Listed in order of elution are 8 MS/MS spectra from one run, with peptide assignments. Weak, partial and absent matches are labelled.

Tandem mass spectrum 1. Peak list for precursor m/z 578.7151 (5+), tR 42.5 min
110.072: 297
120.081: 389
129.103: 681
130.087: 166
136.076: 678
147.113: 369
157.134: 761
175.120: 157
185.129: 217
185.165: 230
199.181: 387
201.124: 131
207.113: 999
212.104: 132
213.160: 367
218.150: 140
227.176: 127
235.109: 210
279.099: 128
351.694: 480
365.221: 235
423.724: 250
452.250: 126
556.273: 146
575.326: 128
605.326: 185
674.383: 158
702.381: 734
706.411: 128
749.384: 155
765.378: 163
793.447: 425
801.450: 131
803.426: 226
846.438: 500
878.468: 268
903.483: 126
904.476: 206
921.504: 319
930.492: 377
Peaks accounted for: {"Imm-H": 110.072, "y1-H2O+": 129.103, "y1-NH3+": 130.087, "y1+": 147.113, "a2+": 157.134, "b2+": 185.129, "y7++": 351.694, "internal-PGSDAK": 556.273, "y6+": 605.326, "y7+": 702.381, "y8+": 803.426}
Suggested sequence: ALNDQHVLLEGTLLKPNMVTPGSDAKK (tentative, 60%); alternatively other (tentative, 40%)

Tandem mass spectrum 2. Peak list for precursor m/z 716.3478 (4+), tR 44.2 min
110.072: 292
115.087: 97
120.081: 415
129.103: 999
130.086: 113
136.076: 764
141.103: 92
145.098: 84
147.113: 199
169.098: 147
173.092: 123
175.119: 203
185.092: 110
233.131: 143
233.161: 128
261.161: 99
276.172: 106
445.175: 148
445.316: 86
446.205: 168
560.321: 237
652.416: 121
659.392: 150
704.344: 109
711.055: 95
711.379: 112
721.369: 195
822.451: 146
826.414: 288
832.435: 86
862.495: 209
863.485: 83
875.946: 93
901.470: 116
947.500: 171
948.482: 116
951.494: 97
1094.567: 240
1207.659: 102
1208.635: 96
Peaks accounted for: {"Imm-H": 110.072, "Imm-F": 120.081, "y1-H2O+": 129.103, "y1-NH3+": 130.086, "Imm-Y": 136.076, "internal-PA-CO": 141.103, "y1+": 147.113, "internal-PA": 169.098, "internal-PS": 185.092, "internal-IF": 261.161, "b2+": 276.172, "internal-EPSM": 445.175, "y4+": 445.316, "internal-PAYN": 446.205, "b6-NH3+": 704.344, "b6+": 721.369, "y14++": 826.414, "y8+": 947.500, "y9+": 1094.567, "y10+": 1207.659}
Suggested sequence: FKPAYNPYTEPSMEIFSYHDGLKK (good, 90%)

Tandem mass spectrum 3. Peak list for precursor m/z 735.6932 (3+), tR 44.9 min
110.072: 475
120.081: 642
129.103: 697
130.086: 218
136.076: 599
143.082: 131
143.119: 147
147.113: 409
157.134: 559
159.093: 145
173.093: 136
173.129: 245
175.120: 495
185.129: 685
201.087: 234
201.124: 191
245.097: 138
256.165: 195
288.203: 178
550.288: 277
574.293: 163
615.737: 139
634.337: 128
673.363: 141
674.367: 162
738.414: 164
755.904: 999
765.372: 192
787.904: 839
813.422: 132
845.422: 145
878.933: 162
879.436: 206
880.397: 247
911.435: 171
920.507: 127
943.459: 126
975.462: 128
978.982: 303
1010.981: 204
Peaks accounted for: {"a2+": 157.134, "y1+": 175.120, "b2+": 185.129, "b3+": 256.165, "y5+": 634.337, "y14-CH4SO++": 755.904, "y14++": 787.904, "y15-CH4SO++": 813.422, "y15++": 845.422, "y17-CH4SO++": 943.459, "y17++": 975.462, "y18-CH4SO++": 978.982, "y18++": 1010.981}
Suggested sequence: LAAEMDPSGRDDISILAM(ox)QR (good, 90%)

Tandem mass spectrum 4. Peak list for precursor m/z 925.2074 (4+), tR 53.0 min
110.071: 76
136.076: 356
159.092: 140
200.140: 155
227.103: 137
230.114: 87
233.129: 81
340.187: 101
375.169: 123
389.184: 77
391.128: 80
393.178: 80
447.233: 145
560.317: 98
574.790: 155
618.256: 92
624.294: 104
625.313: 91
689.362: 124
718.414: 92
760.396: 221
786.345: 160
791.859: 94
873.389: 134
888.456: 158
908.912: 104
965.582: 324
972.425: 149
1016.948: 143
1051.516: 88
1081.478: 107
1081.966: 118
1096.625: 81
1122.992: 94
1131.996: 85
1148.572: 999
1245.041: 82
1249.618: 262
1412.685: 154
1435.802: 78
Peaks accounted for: {"Imm-H": 110.071, "Imm-Y": 136.076, "internal-PEL": 340.187, "internal-GYAT": 393.178, "y13++": 718.414, "y9+": 965.582, "b19++": 1016.948, "b20++": 1081.478, "y10+": 1096.625, "b21-H2O++": 1122.992, "b21++": 1131.996, "b23++": 1245.041, "y13+": 1435.802}
Suggested sequence: RPEEVGAGDQGIM(ox)FGYATHETPELMPLSHVLATK (tentative, 60%); alternatively other (tentative, 40%)
Looks chimeric with: NIM(ox)ENPAWYTQYTPYQAEISQGR (3+, m/z 926.10): b3+ 375.169, y4+ 447.233, y5+ 560.317, b5+ 618.256, y6+ 689.362, y7+ 760.396, b7+ 786.345, y8+ 888.456, b8+ 972.425, y9+ 1051.516, y10+ 1148.572, y11+ 1249.618, y12+ 1412.685

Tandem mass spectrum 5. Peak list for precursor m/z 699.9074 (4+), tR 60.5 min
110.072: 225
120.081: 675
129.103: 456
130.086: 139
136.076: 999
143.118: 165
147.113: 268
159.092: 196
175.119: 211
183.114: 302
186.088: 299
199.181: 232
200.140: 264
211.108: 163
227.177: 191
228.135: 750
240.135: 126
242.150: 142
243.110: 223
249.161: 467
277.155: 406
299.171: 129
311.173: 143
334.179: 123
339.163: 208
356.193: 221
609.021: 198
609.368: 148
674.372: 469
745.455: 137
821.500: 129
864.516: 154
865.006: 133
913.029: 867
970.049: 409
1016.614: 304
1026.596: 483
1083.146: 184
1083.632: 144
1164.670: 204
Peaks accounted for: {"y1-H2O+": 129.103, "y1-NH3+": 130.086, "Imm-Y": 136.076, "y1+": 147.113, "internal-NA": 186.088, "internal-LL-CO": 199.181, "a2+": 200.140, "b2-NH3+": 211.108, "internal-LL": 227.177, "b2+": 228.135, "internal-AGI": 242.150, "internal-NAG": 243.110, "internal-IY-CO": 249.161, "internal-IY": 277.155, "b3+": 299.171, "internal-GIY": 334.179, "b4-NH3+": 339.163, "b4+": 356.193, "y16+++": 609.021, "y6+": 674.372, "y16++": 913.029, "y17++": 970.049, "y18++": 1026.596, "y19++": 1083.146, "y20++": 1164.670}
Suggested sequence: INAGIYLLNPSVLDRIELKPTSIEK (good, 90%)

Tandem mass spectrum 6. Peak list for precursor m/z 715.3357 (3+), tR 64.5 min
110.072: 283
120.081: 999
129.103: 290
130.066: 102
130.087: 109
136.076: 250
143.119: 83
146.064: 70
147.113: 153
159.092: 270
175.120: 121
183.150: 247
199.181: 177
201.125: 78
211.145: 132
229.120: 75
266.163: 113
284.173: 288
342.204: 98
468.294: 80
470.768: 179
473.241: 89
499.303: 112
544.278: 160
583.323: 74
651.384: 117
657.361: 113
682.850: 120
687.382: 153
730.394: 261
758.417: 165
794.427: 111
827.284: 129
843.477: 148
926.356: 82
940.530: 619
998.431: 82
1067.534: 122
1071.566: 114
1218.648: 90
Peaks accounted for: {"Imm-H": 110.072, "Imm-F": 120.081, "y1-H2O+": 129.103, "y1-NH3+": 130.087, "Imm-Y": 136.076, "y1+": 147.113, "internal-PL-CO": 183.150, "internal-PL": 211.145, "y2-H2O+": 266.163, "y2+": 284.173, "y4+": 468.294, "y8++": 470.768, "internal-PLFD": 473.241, "internal-PLFDA": 544.278, "y5+": 583.323, "internal-PLFDAI": 657.361, "y6+": 730.394, "b7+": 827.284, "y7+": 843.477, "b8+": 926.356, "y8+": 940.530, "y9+": 1071.566, "y10+": 1218.648}
Suggested sequence: MSNYDTDVFMPLFDAIHK (firm, 99%)

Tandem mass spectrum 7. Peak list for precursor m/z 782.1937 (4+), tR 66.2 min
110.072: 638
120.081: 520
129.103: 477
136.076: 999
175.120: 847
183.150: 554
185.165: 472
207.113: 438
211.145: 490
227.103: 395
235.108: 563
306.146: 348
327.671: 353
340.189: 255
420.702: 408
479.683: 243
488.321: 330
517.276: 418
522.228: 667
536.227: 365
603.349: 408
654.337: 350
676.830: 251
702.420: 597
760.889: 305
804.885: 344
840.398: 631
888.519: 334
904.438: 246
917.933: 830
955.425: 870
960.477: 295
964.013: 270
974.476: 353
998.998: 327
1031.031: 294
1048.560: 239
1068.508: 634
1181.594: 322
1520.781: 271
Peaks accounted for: {"Imm-F": 120.081, "y1+": 175.120, "a2+": 185.165, "y4+": 488.321, "y5+": 603.349, "y6+": 702.420, "y8+": 888.519}
Suggested sequence: VLPELNGKLTGMAFRVPTVDVSVVDLTVR (tentative, 60%); alternatively other (tentative, 40%)

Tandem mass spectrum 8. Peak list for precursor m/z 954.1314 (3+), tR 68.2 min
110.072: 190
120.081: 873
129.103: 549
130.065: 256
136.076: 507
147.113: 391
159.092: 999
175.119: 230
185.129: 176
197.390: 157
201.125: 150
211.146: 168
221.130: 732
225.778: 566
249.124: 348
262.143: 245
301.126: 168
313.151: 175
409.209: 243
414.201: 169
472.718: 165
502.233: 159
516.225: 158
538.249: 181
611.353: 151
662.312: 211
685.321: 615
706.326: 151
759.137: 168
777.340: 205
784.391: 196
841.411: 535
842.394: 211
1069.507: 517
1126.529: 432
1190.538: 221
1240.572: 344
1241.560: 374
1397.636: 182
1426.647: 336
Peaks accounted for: {"Imm-F": 120.081, "y1-H2O+": 129.103, "y1+": 147.113, "Imm-W": 159.092, "internal-AL": 185.129, "a2+": 221.130, "b2+": 249.124, "y2+": 262.143, "y3+": 409.209, "internal-NDAL": 414.201, "y4+": 538.249, "b6+": 662.312, "y5+": 685.321, "b7+": 777.340, "y6+": 784.391, "y7+": 841.411, "y9+": 1069.507, "y10+": 1126.529, "b11-H2O+": 1190.538, "y11+": 1240.572, "y12+": 1426.647}
Suggested sequence: TFNDALDTTQTIIWNGPMGVFEFDK (good, 90%)

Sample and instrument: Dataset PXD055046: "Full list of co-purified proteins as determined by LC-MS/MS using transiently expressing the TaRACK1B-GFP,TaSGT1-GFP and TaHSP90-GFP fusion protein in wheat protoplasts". Material from Triticum aestivum was analysed. Experimental condition: material: protoplasts; genotype: transient expression of TaSGT1-GFP; treatment: bait TaSGT1-GFP; time: 16 h after transfection; extract: immunoprecipitation eluate. Proteolytic enzyme: trypsin. Note that fragmentation was by HCD.